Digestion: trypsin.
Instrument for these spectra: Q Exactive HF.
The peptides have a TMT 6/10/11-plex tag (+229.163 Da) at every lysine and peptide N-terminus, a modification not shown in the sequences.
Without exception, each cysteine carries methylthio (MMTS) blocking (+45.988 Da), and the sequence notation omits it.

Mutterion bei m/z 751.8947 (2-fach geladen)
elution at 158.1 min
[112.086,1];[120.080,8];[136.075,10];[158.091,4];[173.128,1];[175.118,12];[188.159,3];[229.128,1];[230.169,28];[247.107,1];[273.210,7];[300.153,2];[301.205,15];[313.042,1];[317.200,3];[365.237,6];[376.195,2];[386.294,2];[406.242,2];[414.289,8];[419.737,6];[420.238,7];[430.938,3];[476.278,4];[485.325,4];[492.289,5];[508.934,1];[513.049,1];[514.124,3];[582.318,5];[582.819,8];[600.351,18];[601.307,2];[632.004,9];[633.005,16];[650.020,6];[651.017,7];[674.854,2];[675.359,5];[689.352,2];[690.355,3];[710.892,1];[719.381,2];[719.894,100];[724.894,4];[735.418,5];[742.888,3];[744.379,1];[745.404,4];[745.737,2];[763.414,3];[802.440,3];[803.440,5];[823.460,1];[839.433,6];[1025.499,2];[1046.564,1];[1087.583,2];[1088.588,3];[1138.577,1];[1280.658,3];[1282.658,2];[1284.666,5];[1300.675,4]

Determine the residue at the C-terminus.
Residue: arginine (R).

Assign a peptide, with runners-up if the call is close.
ALADYM(ox)TVFAR
Probability: 0.99

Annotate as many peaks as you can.
- y1, 175.118
- y4, 492.289
- b1, 301.205
- b2, 414.289
- b3, 485.325
- b4, 600.351
- b5, 763.414
- y1-NH3, 158.091
- y2-NH3, 229.128
- y3-NH3, 376.195
- y7-CH4SO, 839.433
- y9-CH4SO, 1025.499
- y10-CH4SO, 1138.577
- b5-H2O, 745.404
- b8-CH4SO, 1046.564
- a1, 273.210
- a2, 386.294
- a5, 735.418
- precursor-CH4SO++, 719.894
- precursor-H2O++, 742.888
- internal-LAD, 300.153
- R-NH3 immonium, 112.086
- F immonium, 120.080
- Y immonium, 136.075
- cleaved tag, 230.169

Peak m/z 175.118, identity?
The ion observed at m/z 175.118 is y1. It represents the last residue (R), charge 1+.

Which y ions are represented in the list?
y1 and y4.